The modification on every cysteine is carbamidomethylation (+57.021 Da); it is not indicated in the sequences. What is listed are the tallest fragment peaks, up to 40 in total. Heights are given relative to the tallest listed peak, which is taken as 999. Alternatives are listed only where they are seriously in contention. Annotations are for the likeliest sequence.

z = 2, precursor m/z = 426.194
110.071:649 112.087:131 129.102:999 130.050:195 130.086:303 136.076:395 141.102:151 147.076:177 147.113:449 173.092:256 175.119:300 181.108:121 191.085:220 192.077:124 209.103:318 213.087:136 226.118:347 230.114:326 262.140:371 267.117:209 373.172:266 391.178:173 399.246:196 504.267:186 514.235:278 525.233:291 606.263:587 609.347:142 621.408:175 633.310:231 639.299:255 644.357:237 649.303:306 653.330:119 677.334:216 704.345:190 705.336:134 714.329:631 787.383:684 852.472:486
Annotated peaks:
* 147.11 = y1 +K
* 262.14 = y2 +D
* 391.18 = y3 +E
* 504.27 = y4 +I
* 633.31 = y5 +E
* 704.35 = y6 +A
* 129.10 = y1-18
* 130.09 = y1-17
* 373.17 = y3-18
* 191.09 = a2
ID: M[Oxidation]AEIEDK
ID confidence: 0.99
PTMs: oxidation on M1; Elemental formula: C34H58N8O15S; Theoretical neutral mass: 850.3742 Da; Bond coverage: 6 of 6; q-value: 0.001

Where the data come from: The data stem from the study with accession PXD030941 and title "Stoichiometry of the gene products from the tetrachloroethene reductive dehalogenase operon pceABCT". Protein digestion was performed with trypsin. Spectra from Orbitrap Exploris 480.